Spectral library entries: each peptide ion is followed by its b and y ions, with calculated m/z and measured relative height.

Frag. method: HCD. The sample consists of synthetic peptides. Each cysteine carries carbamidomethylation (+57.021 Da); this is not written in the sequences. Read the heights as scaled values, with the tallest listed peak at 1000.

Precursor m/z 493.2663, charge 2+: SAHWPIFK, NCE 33
147.11/560 y1, 159.08/60 b2,
290.14/70 b5(2+), 294.18/730 y2,
296.14/1000 b3, 407.27/70 y3,
414.23/720 y6(2+), 449.75/70 y7(2+),
482.21/490 b4, 504.32/670 y4,
579.27/300 b5, 690.40/540 y5,
692.35/220 b6, 827.46/80 y6,
839.42/40 b7

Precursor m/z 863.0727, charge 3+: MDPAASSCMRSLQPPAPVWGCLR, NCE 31
175.12/90 y1, 247.07/140 b2,
344.13/60 b3, 415.16/50 b4,
444.23/150 y7(2+), 448.23/10 y3,
479.75/20 y8(2+), 486.20/100 b5,
505.26/60 y4, 528.28/60 y9(2+),
573.23/30 b6, 576.80/1000 y10(2+),
691.33/190 y5, 718.31/20 b13(2+),
790.40/50 y6, 818.94/20 y14(2+),
884.46/50 y15(2+), 887.46/450 y7,
958.49/90 y8, 964.48/60 y16(2+),
1007.99/160 y17(2+), 1051.51/360 y18(2+),
1055.55/340 y9, 1087.03/330 y19(2+),
1122.55/180 y20(2+), 1152.60/590 y10,
1171.07/190 y21(2+), 1228.59/20 y22(2+),
1280.66/40 y11, 1307.55/40 b12,
1435.61/150 b13

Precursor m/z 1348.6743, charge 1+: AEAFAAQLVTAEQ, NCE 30
147.08/100 y1, 201.09/150 b2,
272.12/500 b3, 419.19/290 b4,
448.20/70 y4, 490.23/680 b5,
561.27/680 b6, 689.33/760 b7,
802.41/1000 b8, 901.48/230 b9

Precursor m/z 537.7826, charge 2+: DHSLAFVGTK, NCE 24
147.11/100 y1, 248.16/50 y2,
253.09/190 b2, 305.18/150 y3,
340.13/150 b3, 404.25/70 y4,
453.21/50 b4, 480.27/210 y9(2+),
524.25/50 b5, 551.32/100 y5,
622.36/230 y6, 671.31/40 b6,
735.44/270 y7, 770.38/50 b7,
822.47/1000 y8, 827.40/30 b8,
928.45/30 b9

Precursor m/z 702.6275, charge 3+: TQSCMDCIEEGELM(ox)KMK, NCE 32
147.11/204 y1, 230.11/1000 b2,
278.15/129 y2, 317.15/108 b3,
406.25/151 y3, 426.72/43 y7(2+),
477.18/32 b4, 491.24/32 y8(2+),
553.28/183 y4, 555.76/32 y9(2+),
612.30/32 y10(2+), 666.37/129 y5,
692.32/97 y11(2+), 723.24/97 b6,
749.83/129 y12(2+), 815.35/118 y13(2+),
852.43/376 y7, 883.27/54 b7,
938.88/462 y15(2+), 981.47/204 y8,
1110.52/355 y9

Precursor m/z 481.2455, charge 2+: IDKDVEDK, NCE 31
147.11/300 y1, 229.12/180 b2,
262.14/420 y2, 367.19/340 y6(2+),
391.18/150 y3, 424.70/660 y7(2+),
472.24/230 b4, 490.25/230 y4,
605.28/550 y5, 700.35/50 b6,
733.37/570 y6, 815.38/70 b7,
848.40/1000 y7

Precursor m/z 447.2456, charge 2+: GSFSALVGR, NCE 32
145.06/90 b2, 175.12/130 y1,
232.14/170 y2, 292.13/20 b3,
331.21/280 y3, 375.22/10 y7(2+),
379.16/30 b4, 444.29/500 y4,
450.20/10 b5, 515.33/590 y5,
602.36/1000 y6, 749.43/180 y7

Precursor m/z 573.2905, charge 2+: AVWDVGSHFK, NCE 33
147.11/80 y1, 171.11/320 b2,
294.18/140 y2, 337.68/10 y6(2+),
357.19/40 b3, 431.24/190 y3,
472.22/100 b4, 488.24/170 y8(2+),
518.27/100 y4, 537.77/20 y9(2+),
571.29/10 b5, 575.29/590 y5,
674.36/750 y6, 789.39/950 y7,
975.47/1000 y8, 1074.54/10 y9

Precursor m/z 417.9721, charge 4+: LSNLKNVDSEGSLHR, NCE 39
156.59/70 y2(2+), 175.12/650 y1,
201.12/110 b2, 213.13/50 y3(2+),
256.65/60 y4(2+), 285.16/100 y5(2+),
312.18/450 y2, 315.17/100 b3,
393.20/30 y7(2+), 425.26/250 y3,
428.25/10 b4, 512.29/230 y4,
569.32/1000 y5, 621.32/30 y11(2+),
670.39/20 b6, 698.36/200 y6,
785.39/310 y7, 900.42/190 y8,
999.49/50 y9, 1113.53/60 y10